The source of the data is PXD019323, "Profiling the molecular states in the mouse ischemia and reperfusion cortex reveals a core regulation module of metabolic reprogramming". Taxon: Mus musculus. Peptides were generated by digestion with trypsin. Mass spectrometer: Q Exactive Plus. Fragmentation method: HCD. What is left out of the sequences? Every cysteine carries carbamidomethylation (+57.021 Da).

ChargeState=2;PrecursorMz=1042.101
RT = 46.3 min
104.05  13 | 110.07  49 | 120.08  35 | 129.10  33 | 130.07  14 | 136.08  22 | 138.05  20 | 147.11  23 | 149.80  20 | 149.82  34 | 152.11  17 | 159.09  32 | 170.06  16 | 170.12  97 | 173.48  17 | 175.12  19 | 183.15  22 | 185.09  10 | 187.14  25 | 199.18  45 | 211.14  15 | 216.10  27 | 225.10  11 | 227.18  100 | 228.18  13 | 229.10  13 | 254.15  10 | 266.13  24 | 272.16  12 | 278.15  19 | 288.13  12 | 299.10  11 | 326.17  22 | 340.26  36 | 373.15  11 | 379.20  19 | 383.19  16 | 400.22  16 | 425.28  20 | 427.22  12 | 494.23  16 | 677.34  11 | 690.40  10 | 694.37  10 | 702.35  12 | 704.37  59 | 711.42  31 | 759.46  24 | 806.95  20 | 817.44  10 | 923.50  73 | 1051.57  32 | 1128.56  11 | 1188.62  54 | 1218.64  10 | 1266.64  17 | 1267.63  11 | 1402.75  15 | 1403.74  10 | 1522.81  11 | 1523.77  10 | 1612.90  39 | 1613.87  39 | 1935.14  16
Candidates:
  LLLMPLK[hydroxyisobutyryl]HQPDFIYLR (confidence 0.90)
PTMs: hydroxyisobutyrylation on K7 | Molecular formula: C100H159N23O23S | Theoretical neutral mass: 2082.1700 Da | Share of listed intensity explained: 40% | Cleavages seen: 9 of 15 | Protein match: Electrogenic sodium bicarbonate cotransporter 1 (Slc4a4, O88343) | Organism: Mus musculus | Measured neutral mass: 2082.187 Da | Order not fixed by the main ion series: P5-L6, P10-D11, F12-L15
Peak assignments: imm M = 104.05, imm H = 110.07, imm F = 120.08, imm Y = 136.08, y1 = 175.12, a2 = 199.18, b2 = 227.18, b3 = 340.26, int(PLK[hydroxyisobutyryl]) = 425.28, int(PLK[hydroxyisobutyryl]HQ) = 690.40, y5 = 711.42, y12^2+ = 806.95, y7 = 923.50, y8 = 1051.57, y9 = 1188.62, y10 = 1402.75, y12 = 1612.90